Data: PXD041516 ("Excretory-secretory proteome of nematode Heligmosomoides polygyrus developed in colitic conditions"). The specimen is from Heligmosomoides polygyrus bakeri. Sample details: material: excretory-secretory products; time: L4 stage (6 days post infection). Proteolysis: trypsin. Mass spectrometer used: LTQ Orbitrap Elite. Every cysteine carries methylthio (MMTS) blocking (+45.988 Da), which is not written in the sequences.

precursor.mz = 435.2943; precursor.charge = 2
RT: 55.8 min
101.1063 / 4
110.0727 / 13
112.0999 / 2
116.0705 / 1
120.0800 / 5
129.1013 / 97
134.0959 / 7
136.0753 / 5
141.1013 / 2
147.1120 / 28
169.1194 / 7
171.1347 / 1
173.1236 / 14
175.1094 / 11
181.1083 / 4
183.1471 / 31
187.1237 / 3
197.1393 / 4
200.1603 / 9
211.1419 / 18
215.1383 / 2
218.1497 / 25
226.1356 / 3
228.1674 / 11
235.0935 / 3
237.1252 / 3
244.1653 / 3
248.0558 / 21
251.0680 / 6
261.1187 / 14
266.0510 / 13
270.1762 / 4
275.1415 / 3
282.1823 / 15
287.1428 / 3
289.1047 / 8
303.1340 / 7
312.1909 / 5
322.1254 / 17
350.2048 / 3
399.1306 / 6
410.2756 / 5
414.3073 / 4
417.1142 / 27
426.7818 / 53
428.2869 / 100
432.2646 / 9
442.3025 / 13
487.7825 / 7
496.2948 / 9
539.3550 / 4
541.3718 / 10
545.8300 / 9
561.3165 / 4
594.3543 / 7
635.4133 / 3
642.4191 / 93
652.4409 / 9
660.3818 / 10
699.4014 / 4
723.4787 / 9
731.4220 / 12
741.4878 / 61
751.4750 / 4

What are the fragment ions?
101.11 a1, 129.10 y1-H2O, 147.11 y1, 211.14 b2-NH3, 215.14 internal TI, 218.15 y2, 228.17 b2, 282.18 internal PLA, 312.19 b3-NH3, 410.28 y4-H2O, 414.31 a4, 426.78 precursor-NH3^2, 428.29 y4, 442.30 b4, 539.36 b5, 541.37 y5, 635.41 b6-NH3, 642.42 y6, 652.44 b6, 723.48 b7, 741.49 y7

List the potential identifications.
{"KVTIPLAK": "99%"}